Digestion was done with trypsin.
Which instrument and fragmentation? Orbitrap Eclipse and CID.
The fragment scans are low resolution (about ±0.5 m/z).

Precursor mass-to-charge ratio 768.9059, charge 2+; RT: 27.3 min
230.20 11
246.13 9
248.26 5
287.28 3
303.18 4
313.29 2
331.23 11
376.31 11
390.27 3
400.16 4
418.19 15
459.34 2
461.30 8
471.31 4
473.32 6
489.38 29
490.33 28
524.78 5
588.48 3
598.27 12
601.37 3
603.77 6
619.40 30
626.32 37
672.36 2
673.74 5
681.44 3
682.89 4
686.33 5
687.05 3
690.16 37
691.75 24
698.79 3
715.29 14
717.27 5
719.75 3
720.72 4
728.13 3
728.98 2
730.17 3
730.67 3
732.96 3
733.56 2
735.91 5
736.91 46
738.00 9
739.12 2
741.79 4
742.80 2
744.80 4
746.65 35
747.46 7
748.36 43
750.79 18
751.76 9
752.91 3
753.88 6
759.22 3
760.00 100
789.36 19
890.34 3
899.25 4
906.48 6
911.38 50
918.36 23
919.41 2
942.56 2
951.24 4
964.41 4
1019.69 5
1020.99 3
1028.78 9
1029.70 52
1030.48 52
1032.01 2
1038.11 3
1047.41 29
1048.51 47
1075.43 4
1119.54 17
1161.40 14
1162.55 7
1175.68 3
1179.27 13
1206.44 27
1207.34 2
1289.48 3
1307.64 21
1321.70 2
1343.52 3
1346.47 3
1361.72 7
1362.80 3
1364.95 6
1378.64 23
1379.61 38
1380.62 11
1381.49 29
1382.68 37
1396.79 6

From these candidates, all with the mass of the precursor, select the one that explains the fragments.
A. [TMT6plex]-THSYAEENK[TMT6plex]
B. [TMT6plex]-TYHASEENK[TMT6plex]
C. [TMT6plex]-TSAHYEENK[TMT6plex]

The peptide is [TMT6plex]-TSAHYEENK[TMT6plex] (C). Number of matched b and y ions: 12 for A, 14 for B and 20 for C.

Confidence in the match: 0.99
Assignments:
prec-H2O 2+	760.00
y(5)	911.38
y(6)	1048.51
y(4)	748.36
b(4)	626.32
y(3)	619.40
b(3)	489.38
b(7)	1047.41
y(2)	490.33
y(8)	1206.44
b(6)	918.36
b(5)	789.36
y(7)	1119.54
b(2)	418.19
b(8)	1161.40
y(1)	376.31
b(1)	331.23
a(3)	461.30
b(8) isotope	1162.55
y(8) 2+	603.77
y(2)-NH3	473.32
b(3)-H2O	471.31
b(2)-H2O	400.16
a(1)	303.18
a(2)	390.27
y(3)-H2O	601.37
b(6) isotope	919.41
y(8) isotope	1207.34